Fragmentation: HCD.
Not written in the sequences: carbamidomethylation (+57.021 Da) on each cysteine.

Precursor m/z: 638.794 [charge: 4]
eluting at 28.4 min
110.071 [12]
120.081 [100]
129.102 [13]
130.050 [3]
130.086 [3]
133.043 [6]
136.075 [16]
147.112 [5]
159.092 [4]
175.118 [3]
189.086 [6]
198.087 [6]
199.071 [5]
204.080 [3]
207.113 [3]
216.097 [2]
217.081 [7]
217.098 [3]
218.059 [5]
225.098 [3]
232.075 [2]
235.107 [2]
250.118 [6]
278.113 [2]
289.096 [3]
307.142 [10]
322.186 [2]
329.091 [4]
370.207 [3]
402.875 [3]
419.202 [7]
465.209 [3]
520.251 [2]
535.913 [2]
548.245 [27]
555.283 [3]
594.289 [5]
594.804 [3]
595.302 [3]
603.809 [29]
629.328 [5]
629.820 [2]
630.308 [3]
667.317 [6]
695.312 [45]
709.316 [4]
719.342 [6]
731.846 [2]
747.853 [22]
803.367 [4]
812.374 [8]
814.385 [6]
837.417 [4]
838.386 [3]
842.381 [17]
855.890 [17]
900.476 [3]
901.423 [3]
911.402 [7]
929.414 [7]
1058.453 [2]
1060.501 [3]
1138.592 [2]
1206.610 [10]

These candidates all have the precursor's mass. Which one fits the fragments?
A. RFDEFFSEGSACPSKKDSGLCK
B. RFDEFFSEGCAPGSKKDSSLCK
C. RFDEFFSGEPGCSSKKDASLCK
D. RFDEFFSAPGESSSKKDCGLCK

RFDEFFSEGCAPGSKKDSSLCK, option B.

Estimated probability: 99%
Annotated peaks: 120.081 [Imm-F] | 695.312 [b5] | 603.809 [y11²⁺] | 548.245 [b4] | 747.853 [y14²⁺] | 855.890 [y16²⁺] | 842.381 [b6] | 129.102 [y1-H2O] | 1206.610 [y11] | 307.142 [y2] | 812.374 [y15²⁺] | 929.414 [b7] | 419.202 [b3] | 911.402 [b7-H2O] | 217.081 [internal SE] | 814.385 [a6] | 133.043 [Imm-C(cam)] | 667.317 [a5] | 189.086 [internal SE-CO] | 719.342 [y13²⁺] | 147.112 [y1] | 218.059 [internal GC] | 594.289 [y5] | 199.071 [internal SE-H2O] | 803.367 [y15-H2O²⁺] | 709.316 [y6] | 837.417 [y7] | 595.302 [y11-H2O²⁺ iso1] | 130.086 [y1-NH3] | 594.804 [y11-H2O²⁺] | 289.096 [internal GCA] | 370.207 [internal PGSK] | 555.283 [y10²⁺] | 207.113 [internal FS-CO] | 204.080 [internal CA-CO] | 901.423 [a7] | 217.098 [internal FS-H2O] | 402.875 [y11³⁺] | 465.209 [b7²⁺] | 520.251 [a4] | 1058.453 [b8] | 235.107 [internal FS] | 232.075 [internal CA]